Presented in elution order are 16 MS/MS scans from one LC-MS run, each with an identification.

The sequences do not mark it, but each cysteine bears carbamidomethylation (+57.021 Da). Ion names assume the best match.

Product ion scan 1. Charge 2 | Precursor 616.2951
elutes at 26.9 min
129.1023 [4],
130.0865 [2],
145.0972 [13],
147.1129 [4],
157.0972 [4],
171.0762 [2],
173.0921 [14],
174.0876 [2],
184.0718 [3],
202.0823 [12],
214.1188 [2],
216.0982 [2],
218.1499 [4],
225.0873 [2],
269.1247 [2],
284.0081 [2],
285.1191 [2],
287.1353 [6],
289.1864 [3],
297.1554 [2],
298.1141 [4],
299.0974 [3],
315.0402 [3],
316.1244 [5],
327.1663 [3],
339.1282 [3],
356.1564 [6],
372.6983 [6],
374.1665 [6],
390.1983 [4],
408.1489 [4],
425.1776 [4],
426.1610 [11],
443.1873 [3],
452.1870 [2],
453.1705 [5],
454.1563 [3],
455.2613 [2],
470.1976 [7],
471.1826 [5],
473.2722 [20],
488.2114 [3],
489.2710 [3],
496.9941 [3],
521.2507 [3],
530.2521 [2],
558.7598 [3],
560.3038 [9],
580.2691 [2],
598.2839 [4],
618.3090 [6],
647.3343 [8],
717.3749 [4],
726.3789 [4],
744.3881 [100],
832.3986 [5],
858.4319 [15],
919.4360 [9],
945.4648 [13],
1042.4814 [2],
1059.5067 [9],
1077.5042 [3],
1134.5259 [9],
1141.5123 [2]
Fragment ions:
147.11	y1
218.15	y2
289.19	y3
473.27	y5
560.30	y6
647.33	y7
744.39	y8
372.70	y8(2+)
858.43	y9
945.46	y10
1059.51	y11
530.25	y11(2+)
173.09	b2
287.14	b3
374.17	b4
488.21	b5
129.10	y1-H2O
130.09	y1-NH3
455.26	y5-H2O
726.38	y8-H2O
1042.48	y11-NH3
521.25	y11-H2O(2+)
269.12	b3-H2O
356.16	b4-H2O
470.20	b5-H2O
471.18	b5-NH3
145.10	a2
174.09	NS-CO internal
184.07	NS-H2O internal
202.08	NS internal
298.11	NSN-H2O internal
316.12	NSN internal
327.17	PSAA internal
What it could be:
- TANSNPSSPSAAK (probable, 90%)
Molecular formula: C49H82N16O21
Bonds covered: 10 of 12

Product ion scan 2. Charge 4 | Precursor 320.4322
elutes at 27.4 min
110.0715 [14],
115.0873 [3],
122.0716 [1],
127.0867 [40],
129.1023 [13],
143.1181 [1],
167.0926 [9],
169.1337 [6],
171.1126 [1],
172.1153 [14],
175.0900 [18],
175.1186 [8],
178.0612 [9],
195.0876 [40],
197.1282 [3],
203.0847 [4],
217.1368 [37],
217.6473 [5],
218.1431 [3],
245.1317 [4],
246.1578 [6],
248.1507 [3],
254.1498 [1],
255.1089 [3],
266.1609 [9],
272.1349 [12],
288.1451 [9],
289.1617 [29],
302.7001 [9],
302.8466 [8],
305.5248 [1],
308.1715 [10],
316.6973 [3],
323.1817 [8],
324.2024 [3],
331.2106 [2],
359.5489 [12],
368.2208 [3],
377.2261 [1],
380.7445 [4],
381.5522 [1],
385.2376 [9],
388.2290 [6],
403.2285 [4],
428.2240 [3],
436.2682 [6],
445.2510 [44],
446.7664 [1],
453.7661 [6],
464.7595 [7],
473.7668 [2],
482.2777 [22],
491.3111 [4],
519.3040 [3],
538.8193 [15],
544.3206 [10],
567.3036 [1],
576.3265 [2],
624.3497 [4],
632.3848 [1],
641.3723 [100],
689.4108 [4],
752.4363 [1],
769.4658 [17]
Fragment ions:
175.12	y1
289.16	y2
388.23	y3
445.25	y4
544.32	y5
641.37	y6
769.47	y7
385.24	y7(2+)
453.77	y8(2+)
302.85	y8(3+)
482.28	y9(2+)
538.82	y10(2+)
359.55	y10(3+)
403.23	y11(3+)
203.08	b2
272.13	y2-NH3
428.22	y4-NH3
624.35	y6-NH3
752.44	y7-NH3
473.77	y9-NH3(2+)
175.09	a2
143.12	LG-CO internal
167.09	GH-CO internal
169.13	PV-CO internal
171.11	LG internal
195.09	GH internal
197.13	PV internal
217.14	ML-CO internal
245.13	ML internal
254.15	PVG internal
266.16	HK internal
308.17	LGH internal
323.18	GHK internal
436.27	LGHK internal
110.07	Imm-H
What it could be:
- AMLGHKPVGVNR (confident, 99%)
Molecular formula: C55H95N19O14S
Bonds covered: 11 of 11

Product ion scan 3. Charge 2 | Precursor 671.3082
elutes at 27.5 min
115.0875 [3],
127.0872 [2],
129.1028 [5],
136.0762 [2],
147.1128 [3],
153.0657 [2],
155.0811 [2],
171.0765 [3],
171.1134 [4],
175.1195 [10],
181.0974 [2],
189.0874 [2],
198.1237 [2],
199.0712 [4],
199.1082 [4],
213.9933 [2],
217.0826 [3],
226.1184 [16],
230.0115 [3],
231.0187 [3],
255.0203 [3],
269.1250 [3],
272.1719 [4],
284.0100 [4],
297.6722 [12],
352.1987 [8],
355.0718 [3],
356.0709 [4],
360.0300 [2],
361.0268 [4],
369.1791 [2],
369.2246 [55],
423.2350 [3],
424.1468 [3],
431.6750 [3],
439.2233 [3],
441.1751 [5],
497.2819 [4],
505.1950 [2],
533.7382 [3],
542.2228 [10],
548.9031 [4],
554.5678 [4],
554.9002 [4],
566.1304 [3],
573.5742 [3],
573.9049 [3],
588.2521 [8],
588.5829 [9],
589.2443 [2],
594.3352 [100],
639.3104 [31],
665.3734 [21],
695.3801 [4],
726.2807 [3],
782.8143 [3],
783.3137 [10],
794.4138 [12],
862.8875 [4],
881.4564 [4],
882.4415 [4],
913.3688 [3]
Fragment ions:
175.12	y1
272.17	y2
369.22	y3
497.28	y4
594.34	y5
665.37	y6
794.41	y7
881.46	y8
352.20	y3-NH3
171.08	ST-H2O internal
189.09	ST internal
198.12	PQ-CO internal
199.07	SE-H2O internal
217.08	SE internal
226.12	PQ internal
What it could be:
- [Carbamyl]-DGGSTSEAPQPPR (confident, 99%)
Molecular formula: C53H84N18O23
Bonds covered: 8 of 12

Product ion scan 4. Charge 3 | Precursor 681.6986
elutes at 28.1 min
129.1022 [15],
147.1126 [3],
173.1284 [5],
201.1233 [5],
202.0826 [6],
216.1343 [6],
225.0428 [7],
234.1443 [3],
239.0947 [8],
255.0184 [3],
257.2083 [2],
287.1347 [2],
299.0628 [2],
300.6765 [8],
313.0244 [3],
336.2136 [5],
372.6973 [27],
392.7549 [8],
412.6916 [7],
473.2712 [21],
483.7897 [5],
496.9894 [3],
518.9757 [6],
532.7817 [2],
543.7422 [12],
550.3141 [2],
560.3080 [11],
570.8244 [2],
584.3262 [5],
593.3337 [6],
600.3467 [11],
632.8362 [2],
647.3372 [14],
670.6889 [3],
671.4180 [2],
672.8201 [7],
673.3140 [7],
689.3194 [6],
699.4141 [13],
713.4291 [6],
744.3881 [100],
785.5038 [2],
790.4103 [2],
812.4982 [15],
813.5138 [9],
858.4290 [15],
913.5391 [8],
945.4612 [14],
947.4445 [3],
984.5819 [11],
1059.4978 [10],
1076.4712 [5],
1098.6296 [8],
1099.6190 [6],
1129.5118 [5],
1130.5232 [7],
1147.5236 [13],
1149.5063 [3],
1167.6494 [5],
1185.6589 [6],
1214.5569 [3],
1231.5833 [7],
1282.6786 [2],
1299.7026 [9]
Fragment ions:
147.11	y1
473.27	y5
560.31	y6
647.34	y7
744.39	y8
372.70	y8(2+)
858.43	y9
945.46	y10
1059.50	y11
1231.58	y13
600.35	b5
300.68	b5(2+)
699.41	b6
812.50	b7
913.54	b8
984.58	b9
1098.63	b10
1185.66	b11
593.33	b11(2+)
1299.70	b12
129.10	y1-H2O
201.12	y2-NH3
1214.56	y13-NH3
483.79	b9-H2O(2+)
1167.65	b11-H2O
584.33	b11-H2O(2+)
1282.68	b12-NH3
671.42	a6
202.08	NS internal
287.13	TAN internal
What it could be:
- RVTDKVLTANSNPSSPSAAK (confident, 99%)
Molecular formula: C85H147N27O31
Bonds covered: 12 of 19

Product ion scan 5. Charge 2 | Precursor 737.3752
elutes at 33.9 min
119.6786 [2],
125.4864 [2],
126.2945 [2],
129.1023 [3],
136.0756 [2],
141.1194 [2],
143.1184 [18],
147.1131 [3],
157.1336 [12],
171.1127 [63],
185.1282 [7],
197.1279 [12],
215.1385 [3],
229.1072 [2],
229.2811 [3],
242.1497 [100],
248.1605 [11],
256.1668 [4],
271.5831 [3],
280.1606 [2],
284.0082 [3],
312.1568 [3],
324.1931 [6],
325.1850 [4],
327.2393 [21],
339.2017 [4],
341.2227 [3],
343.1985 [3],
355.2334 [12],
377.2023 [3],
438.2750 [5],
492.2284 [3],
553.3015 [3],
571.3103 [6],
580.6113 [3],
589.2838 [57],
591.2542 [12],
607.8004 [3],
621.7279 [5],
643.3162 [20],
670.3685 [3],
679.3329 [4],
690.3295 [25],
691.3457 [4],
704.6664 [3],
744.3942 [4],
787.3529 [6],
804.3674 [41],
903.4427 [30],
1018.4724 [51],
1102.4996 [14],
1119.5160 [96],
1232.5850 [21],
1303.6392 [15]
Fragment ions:
147.11	y1
248.16	y2
377.20	y3
492.23	y4
589.28	y5
690.33	y6
804.37	y7
903.44	y8
1018.47	y9
1119.52	y10
1303.64	y12
171.11	b2
242.15	b3
355.23	b4
571.31	b6
129.10	y1-H2O
787.35	y7-NH3
1102.50	y10-NH3
607.80	y11-H2O(2+)
643.32	y12-H2O(2+)
679.33	y13-NH3(2+)
438.28	b5-H2O
553.30	b6-H2O
143.12	a2
327.24	a4
157.13	AL-CO internal
185.13	AL internal
197.13	LT-H2O internal
215.14	LT internal
256.17	AAL internal
What it could be:
- VAALTDVNTPDETK (confident, 99%)
Molecular formula: C62H104N16O25
Bonds covered: 12 of 13

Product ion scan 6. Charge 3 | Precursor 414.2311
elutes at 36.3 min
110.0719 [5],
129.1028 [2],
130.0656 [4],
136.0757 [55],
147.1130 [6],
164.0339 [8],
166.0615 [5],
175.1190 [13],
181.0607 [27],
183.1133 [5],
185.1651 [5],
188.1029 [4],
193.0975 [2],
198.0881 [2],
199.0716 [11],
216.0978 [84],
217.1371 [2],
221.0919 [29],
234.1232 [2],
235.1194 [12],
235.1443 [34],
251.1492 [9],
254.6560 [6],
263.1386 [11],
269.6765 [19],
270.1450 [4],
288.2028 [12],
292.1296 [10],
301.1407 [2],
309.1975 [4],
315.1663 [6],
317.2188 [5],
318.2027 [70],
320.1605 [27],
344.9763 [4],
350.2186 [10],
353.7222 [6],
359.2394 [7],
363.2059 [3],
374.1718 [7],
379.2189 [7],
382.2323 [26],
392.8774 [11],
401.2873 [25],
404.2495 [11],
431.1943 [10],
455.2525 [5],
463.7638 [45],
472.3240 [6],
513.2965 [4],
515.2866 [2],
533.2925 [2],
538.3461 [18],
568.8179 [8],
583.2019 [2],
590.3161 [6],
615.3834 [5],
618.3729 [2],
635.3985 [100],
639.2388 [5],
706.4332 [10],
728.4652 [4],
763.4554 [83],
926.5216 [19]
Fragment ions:
175.12	y1
288.20	y2
401.29	y3
538.35	y4
269.68	y4(2+)
635.40	y5
318.20	y5(2+)
706.43	y6
353.72	y6(2+)
763.46	y7
382.23	y7(2+)
926.52	y8
463.76	y8(2+)
513.30	y9(2+)
216.10	b2
315.17	b3
618.37	y5-NH3
455.25	y8-NH3(2+)
568.82	y10-NH3(2+)
198.09	b2-H2O
199.07	b2-NH3
188.10	a2
193.10	YG-CO internal
221.09	YG internal
235.12	PH internal
235.14	VY-CO internal
251.15	HL internal
263.14	VY internal
292.13	YGA internal
320.16	VYG internal
110.07	Imm-H
136.08	Imm-Y
What it could be:
- SQVYGAPHLLR (confident, 99%)
Molecular formula: C56H89N17O15
Bonds covered: 9 of 10

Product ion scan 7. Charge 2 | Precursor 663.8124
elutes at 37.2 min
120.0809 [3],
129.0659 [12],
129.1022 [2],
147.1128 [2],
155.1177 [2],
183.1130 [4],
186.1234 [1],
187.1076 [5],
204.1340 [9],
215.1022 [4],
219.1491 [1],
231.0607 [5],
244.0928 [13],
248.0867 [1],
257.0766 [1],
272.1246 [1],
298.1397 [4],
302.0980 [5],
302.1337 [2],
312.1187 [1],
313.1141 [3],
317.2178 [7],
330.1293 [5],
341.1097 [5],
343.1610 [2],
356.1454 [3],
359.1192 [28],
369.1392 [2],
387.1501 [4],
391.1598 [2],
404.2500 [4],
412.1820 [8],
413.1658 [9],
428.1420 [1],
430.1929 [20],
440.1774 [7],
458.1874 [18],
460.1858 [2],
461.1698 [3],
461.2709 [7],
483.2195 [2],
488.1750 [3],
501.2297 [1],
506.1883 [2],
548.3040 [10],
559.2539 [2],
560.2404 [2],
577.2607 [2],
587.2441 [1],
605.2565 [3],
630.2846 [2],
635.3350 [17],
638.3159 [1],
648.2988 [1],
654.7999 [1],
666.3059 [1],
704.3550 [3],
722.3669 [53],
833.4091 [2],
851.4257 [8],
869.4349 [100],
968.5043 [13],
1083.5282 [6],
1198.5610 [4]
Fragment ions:
147.11	y1
204.13	y2
317.22	y3
404.25	y4
461.27	y5
548.30	y6
635.34	y7
722.37	y8
869.43	y9
968.50	y10
1083.53	y11
1198.56	y12
129.07	b2
244.09	b3
359.12	b4
458.19	b5
605.26	b6
129.10	y1-H2O
186.12	y2-H2O
187.11	y2-NH3
704.36	y8-H2O
851.43	y9-H2O
341.11	b4-H2O
440.18	b5-H2O
587.24	b6-H2O
430.19	a5
577.26	a6
654.80	parent-H2O(2+)
215.10	DV internal
231.06	DD internal
302.10	ADD internal
330.13	DDV internal
120.08	Imm-F
What it could be:
- GADDVFSSSGSLGK (confident, 99%)
Molecular formula: C55H87N15O23
Bonds covered: 12 of 13

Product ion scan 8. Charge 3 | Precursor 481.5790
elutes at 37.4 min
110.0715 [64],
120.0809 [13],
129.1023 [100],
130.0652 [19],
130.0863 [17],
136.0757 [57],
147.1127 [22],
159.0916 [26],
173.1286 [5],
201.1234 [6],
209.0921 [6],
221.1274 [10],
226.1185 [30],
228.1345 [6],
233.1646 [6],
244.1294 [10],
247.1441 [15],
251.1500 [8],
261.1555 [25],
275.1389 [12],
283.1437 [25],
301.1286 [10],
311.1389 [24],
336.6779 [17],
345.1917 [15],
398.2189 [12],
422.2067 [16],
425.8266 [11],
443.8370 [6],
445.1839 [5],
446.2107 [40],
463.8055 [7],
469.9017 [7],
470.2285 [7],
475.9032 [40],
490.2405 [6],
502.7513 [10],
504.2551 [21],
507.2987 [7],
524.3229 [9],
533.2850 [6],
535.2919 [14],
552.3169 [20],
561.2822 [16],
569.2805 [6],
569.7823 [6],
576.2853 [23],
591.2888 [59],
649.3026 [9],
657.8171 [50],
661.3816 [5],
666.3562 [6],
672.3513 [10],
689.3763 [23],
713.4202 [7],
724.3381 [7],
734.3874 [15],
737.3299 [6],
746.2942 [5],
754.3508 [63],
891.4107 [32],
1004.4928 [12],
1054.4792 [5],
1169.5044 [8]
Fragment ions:
147.11	y1
261.16	y2
504.26	y4
591.29	y5
754.35	y6
891.41	y7
446.21	y7(2+)
1004.49	y8
502.75	y8(2+)
576.29	y9(2+)
657.82	y10(2+)
552.32	b4
689.38	b5
345.19	b5(2+)
129.10	y1-H2O
130.09	y1-NH3
244.13	y2-NH3
737.33	y6-NH3
649.30	y10-NH3(2+)
275.14	b2-NH3
422.21	b3-NH3
535.29	b4-NH3
672.35	b5-NH3
336.68	b5-NH3(2+)
490.24	b8-NH3(2+)
524.32	a4
661.38	a5
475.90	parent-NH3(3+)
251.15	IH internal
283.14	YF-CO internal
301.13	HY internal
311.14	YF internal
398.22	FIH internal
445.18	HYSG internal
561.28	YFIH internal
110.07	Imm-H
120.08	Imm-F
136.08	Imm-Y
159.09	Imm-W
What it could be:
- KYFIHYSGWNK (confident, 99%)
Molecular formula: C71H95N17O16
Bonds covered: 9 of 10

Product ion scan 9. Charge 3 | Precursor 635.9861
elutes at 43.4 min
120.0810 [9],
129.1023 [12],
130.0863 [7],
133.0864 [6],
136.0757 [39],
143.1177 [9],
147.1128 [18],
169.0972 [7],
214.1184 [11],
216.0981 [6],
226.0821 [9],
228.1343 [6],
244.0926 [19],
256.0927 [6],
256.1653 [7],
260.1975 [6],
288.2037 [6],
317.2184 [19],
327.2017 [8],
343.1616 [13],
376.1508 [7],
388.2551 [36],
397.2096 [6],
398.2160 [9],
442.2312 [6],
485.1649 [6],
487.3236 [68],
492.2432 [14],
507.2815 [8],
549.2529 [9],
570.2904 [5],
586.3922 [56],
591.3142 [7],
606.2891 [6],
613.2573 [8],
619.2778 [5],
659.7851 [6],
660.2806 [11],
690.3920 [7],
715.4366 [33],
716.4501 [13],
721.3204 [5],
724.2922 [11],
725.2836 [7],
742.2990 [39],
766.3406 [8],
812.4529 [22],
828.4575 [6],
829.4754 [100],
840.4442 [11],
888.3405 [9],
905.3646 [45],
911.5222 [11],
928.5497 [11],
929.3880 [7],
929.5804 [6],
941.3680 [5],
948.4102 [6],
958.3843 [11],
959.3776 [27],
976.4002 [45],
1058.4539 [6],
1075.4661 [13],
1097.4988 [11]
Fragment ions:
147.11	y1
260.20	y2
317.22	y3
388.26	y4
487.32	y5
586.39	y6
715.44	y7
829.48	y8
928.55	y9
129.10	y1-H2O
130.09	y1-NH3
812.45	y8-NH3
911.52	y9-NH3
214.12	VN internal
216.10	NE-CO internal
226.08	NE-H2O internal
228.13	VAG internal
244.09	NE internal
327.20	VVAG internal
343.16	VNE internal
442.23	VNEV internal
492.24	KEYA internal
136.08	Imm-Y
What it could be:
- [Acetyl]-NTDNKEYAVNEVVAGIK (probable, 85%)
Molecular formula: C82H132N22O30
Bonds covered: 9 of 16

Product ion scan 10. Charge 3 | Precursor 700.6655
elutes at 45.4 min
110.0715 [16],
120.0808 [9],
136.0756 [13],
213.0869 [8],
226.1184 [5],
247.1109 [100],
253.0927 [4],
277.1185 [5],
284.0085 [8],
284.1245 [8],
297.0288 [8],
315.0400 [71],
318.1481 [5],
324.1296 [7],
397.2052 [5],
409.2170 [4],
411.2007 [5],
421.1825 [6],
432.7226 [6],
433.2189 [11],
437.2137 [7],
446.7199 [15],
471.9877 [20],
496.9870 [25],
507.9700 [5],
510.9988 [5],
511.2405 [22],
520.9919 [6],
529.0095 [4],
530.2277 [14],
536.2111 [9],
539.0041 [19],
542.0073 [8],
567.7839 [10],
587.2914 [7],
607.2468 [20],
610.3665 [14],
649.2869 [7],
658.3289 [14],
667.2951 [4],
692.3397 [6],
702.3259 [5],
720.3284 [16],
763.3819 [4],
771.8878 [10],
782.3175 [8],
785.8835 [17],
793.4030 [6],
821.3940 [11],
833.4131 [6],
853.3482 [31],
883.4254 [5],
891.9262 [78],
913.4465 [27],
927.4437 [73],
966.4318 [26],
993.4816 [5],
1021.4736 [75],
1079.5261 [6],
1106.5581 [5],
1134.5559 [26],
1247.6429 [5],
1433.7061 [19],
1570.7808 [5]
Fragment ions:
247.11	y2
318.15	y3
530.23	y5
782.32	y7
853.35	y8
966.43	y9
1079.53	y10
277.12	b2
433.22	b3
658.33	b5
821.39	b6
411.20	b6(2+)
446.72	b7(2+)
1021.47	b8
511.24	b8(2+)
1134.56	b9
567.78	b9(2+)
1247.64	b10
1433.71	b12
785.88	b13(2+)
891.93	b15(2+)
927.44	b16(2+)
793.40	a6
993.48	a8
1106.56	a9
213.09	PD internal
226.12	PQ internal
253.09	DH internal
284.12	PDA internal
324.13	ADH internal
421.18	ADHP internal
437.21	LADH internal
110.07	Imm-H
120.08	Imm-F
136.08	Imm-Y
What it could be:
- FERPQYAEILADHPDAPM (confident, 99%)
Molecular formula: C94H138N24O29S
Bonds covered: 13 of 17

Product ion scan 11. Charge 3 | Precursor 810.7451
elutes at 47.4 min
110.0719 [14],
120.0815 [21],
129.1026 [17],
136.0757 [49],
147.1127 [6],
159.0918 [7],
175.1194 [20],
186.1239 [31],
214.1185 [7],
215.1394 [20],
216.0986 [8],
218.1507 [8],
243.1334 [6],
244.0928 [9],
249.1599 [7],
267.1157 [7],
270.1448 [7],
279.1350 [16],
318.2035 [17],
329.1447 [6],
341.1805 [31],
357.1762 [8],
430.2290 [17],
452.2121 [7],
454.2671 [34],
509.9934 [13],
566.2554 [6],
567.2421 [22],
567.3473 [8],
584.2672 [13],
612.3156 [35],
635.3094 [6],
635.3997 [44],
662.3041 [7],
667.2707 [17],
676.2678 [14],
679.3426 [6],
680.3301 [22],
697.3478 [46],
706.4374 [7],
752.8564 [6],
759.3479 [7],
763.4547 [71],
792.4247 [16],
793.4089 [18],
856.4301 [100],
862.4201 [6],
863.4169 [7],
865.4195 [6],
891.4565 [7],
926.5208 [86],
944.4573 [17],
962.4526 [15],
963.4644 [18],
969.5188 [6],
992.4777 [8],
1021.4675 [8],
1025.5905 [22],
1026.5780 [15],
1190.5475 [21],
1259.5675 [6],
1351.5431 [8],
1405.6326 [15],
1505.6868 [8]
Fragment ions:
175.12	y1
635.40	y5
318.20	y5(2+)
706.44	y6
763.45	y7
926.52	y8
1025.59	y9
243.13	b2
679.34	b6
962.45	b9
1190.55	b11
1405.63	b13
752.86	b14(2+)
944.46	b9-H2O
1259.57	b12-H2O
215.14	a2
110.07	Imm-H
136.08	Imm-Y
963.46	b9 13C
What it could be:
- EILADHPDAPMSQVYGAPHLLR (probable, 90%)
Molecular formula: C108H168N30O32S
Bonds covered: 10 of 21

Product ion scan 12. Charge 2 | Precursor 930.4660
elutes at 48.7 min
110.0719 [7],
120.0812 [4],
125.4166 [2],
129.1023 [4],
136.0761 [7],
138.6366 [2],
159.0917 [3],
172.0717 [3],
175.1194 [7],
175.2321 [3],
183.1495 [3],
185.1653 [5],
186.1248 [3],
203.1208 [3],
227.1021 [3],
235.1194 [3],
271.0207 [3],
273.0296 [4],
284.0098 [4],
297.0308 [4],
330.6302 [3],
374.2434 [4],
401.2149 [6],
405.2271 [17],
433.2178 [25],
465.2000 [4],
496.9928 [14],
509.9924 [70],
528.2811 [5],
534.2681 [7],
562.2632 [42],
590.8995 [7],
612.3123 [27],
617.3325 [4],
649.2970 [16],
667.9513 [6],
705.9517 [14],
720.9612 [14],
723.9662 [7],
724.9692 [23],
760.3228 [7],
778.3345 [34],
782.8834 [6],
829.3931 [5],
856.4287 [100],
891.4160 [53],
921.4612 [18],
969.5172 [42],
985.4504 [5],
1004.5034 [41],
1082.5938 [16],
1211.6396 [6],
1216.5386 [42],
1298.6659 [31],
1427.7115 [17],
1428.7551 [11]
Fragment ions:
175.12	y1
401.21	y3
612.31	y5
856.43	y7
969.52	y8
1082.59	y9
1211.64	y10
1298.67	y11
1427.71	y12
782.88	y13(2+)
433.22	b4
562.26	b5
649.30	b6
778.33	b7
891.42	b8
1004.50	b9
760.32	b7-H2O
534.27	a5
921.46	parent-H2O(2+)
227.10	PE internal
110.07	Imm-H
120.08	Imm-F
What it could be:
- [Gln->pyro-Glu]-QALHESEILPFPNPER (confident, 99%)
Molecular formula: C84H126N22O26
Bonds covered: 10 of 15

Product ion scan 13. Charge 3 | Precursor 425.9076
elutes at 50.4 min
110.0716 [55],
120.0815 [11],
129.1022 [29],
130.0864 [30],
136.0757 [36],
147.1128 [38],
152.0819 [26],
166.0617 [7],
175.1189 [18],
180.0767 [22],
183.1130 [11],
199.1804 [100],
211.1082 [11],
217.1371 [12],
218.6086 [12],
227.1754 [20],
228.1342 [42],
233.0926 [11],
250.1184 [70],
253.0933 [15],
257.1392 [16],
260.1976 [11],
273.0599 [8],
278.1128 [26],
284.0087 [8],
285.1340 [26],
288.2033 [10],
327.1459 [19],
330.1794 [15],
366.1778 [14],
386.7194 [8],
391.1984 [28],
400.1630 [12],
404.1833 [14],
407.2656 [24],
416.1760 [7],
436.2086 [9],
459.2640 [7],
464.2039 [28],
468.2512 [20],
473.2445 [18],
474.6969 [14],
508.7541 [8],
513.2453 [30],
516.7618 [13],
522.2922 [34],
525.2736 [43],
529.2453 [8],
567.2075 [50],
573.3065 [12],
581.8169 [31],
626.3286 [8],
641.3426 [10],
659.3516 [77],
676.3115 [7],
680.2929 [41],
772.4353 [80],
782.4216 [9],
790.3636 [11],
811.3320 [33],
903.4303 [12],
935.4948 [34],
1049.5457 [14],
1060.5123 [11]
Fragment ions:
147.11	y1
260.20	y2
407.27	y3
522.29	y4
659.35	y5
330.18	y5(2+)
772.44	y6
386.72	y6(2+)
935.49	y7
468.25	y7(2+)
1049.55	y8
525.27	y8(2+)
581.82	y9(2+)
227.18	b2
129.10	y1-H2O
130.09	y1-NH3
641.34	y5-H2O
516.76	y8-NH3(2+)
573.31	y9-NH3(2+)
199.18	a2
228.13	LN internal
250.12	NY-CO internal
253.09	HD internal
278.11	NY internal
366.18	LHD internal
391.20	LNY internal
400.16	HDF internal
513.25	LHDF internal
110.07	Imm-H
120.08	Imm-F
136.08	Imm-Y
What it could be:
- LLNYLHDFLK (confident, 99%)
Molecular formula: C62H94N14O15
Bonds covered: 9 of 9

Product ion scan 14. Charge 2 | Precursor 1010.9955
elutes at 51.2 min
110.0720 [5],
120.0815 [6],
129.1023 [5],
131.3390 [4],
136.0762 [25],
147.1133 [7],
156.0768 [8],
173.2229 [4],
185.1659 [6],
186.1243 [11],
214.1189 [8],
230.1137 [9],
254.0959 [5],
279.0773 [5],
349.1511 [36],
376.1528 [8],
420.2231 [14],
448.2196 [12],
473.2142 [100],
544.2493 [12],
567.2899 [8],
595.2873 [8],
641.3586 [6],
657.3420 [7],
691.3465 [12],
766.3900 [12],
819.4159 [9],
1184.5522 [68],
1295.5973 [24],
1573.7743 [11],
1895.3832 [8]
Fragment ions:
156.08	y1
473.21	y4
544.25	y5
657.34	y6
1184.55	y11
349.15	b3
448.22	b4
595.29	b5
1295.60	y12-NH3
691.35	b6-NH3
420.22	a4
567.29	a5
186.12	NV-CO internal
214.12	NV internal
110.07	Imm-H
120.08	Imm-F
136.08	Imm-Y
What it could be:
- YANVFLQPVTDDIAPGYH via the M+1 peak (probable, 90%)
Molecular formula: C94H134N22O28
Bonds covered: 8 of 17

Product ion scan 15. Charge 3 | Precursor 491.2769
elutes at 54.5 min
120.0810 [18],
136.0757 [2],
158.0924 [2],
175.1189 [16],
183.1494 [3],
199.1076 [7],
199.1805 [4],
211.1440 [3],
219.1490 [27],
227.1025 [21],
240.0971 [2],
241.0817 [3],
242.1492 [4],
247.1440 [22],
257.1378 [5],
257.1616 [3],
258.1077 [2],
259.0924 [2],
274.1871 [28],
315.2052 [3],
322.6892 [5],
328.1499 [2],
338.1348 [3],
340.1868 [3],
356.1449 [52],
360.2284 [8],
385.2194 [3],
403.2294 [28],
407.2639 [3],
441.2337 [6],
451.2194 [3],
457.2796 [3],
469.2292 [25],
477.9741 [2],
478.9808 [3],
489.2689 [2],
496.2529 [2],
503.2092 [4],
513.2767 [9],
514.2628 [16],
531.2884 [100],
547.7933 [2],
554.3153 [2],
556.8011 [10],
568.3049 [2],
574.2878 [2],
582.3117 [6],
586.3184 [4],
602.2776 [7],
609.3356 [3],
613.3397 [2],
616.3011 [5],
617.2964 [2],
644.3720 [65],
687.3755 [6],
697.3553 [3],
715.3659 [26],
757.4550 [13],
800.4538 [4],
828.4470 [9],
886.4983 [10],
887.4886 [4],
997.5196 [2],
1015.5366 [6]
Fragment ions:
175.12	y1
274.19	y2
403.23	y3
531.29	y4
644.37	y5
322.69	y5(2+)
757.46	y6
886.50	y7
1015.54	y8
556.80	y9(2+)
613.34	y10(2+)
247.14	b2
360.23	b3
457.28	b4
586.32	b5
715.37	b6
828.45	b7
158.09	y1-NH3
257.16	y2-NH3
385.22	y3-H2O
513.28	y4-H2O
514.26	y4-NH3
547.79	y9-H2O(2+)
697.36	b6-H2O
219.15	a2
687.38	a6
800.45	a7
183.15	LP-CO internal
199.11	PE-CO internal
211.14	LP internal
227.10	PE internal
240.10	QE-H2O internal
241.08	EE-H2O internal
242.15	IQ internal
258.11	QE internal
259.09	EE internal
338.13	PEE-H2O internal
340.19	LPE internal
356.14	PEE internal
469.23	LPEE internal
582.31	PEEII internal
120.08	Imm-F
What it could be:
- FVLPEEIIQEVR (confident, 99%)
Molecular formula: C68H110N16O20
Bonds covered: 10 of 11

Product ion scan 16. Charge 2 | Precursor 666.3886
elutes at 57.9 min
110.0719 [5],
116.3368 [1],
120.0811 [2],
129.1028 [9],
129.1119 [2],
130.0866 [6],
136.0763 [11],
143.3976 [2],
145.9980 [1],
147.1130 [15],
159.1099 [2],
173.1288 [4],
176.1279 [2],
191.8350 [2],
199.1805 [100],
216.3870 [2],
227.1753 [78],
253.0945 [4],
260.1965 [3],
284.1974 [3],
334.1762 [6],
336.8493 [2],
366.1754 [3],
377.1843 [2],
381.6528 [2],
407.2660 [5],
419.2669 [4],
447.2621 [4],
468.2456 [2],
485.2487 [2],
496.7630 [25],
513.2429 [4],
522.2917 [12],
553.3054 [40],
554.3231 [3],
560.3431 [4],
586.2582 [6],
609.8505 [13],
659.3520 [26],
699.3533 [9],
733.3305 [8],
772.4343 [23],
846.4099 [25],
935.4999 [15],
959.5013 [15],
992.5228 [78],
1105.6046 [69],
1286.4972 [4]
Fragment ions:
147.11	y1
260.20	y2
407.27	y3
522.29	y4
659.35	y5
772.43	y6
935.50	y7
992.52	y8
496.76	y8(2+)
1105.60	y9
553.31	y9(2+)
609.85	y10(2+)
227.18	b2
560.34	b5
129.10	y1-H2O
130.09	y1-NH3
199.18	a2
253.09	HD internal
284.20	LLG internal
334.18	LGY internal
366.18	LHD internal
447.26	LLGY internal
513.24	LHDF internal
110.07	Imm-H
120.08	Imm-F
136.08	Imm-Y
What it could be:
- LLLGYLHDFLK (confident, 99%)
Molecular formula: C66H102N14O15
Bonds covered: 10 of 10

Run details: The sample is from Homo sapiens. Fragmentation technique: HCD.